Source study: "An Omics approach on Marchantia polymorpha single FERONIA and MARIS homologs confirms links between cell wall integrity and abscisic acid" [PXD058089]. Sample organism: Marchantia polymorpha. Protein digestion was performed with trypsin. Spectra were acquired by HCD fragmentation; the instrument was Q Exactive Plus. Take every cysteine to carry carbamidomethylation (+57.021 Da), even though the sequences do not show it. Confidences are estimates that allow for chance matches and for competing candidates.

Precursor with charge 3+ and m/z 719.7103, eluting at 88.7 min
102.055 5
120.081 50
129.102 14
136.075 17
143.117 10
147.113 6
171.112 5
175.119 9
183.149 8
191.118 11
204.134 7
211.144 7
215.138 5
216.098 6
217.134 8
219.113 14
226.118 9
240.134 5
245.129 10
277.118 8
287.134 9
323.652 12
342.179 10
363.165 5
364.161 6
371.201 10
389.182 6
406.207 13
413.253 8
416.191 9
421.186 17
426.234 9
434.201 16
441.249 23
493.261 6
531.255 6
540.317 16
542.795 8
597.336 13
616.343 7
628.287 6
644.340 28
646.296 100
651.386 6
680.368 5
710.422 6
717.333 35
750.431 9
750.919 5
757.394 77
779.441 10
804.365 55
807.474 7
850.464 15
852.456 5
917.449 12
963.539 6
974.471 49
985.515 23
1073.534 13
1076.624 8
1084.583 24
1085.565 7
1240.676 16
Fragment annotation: y1 147.113 | y2 204.134 | y3 364.161 | y4 421.186 | y6 646.296 | y6++ 323.652 | y7 717.333 | y8 804.365 | y9 917.449 | y10 974.471 | y11 1073.534 | y15++ 757.394 | b2 219.113 | b4 363.165 | b5 434.201 | b6 531.255 | b7 644.340 | b10 985.515 | b11 1084.583 | b13 1240.676 | y1-H2O 129.102 | b5-H2O 416.191 | a2 191.118 | a5 406.207 | a7 616.343 | int(GI-CO) 143.117 | int(GI) 171.112 | int(PI-CO) 183.149 | int(PI) 211.144 | int(ASG) 216.098 | int(PF-CO) 217.134 | int(PQ) 226.118 | int(PF) 245.129 | int(ASGA) 287.134 | int(PPF) 342.179 | int(PPFV) 441.249 | int(PPFVV) 540.317 | int(PPFVVG) 597.336 | int(PIPPFV) 651.386 | F immonium 120.081
Peptide candidates: {"FASGAPIPPFVVGISAPQGCGK": "high"}
Modified residues: only the fixed ones; Calculated monoisotopic mass: 2156.1088 Da; Mass error: +0.1 ppm; Explained intensity: 80%; Bonds covered: 16 of 21; Neutral mass: 2156.109 Da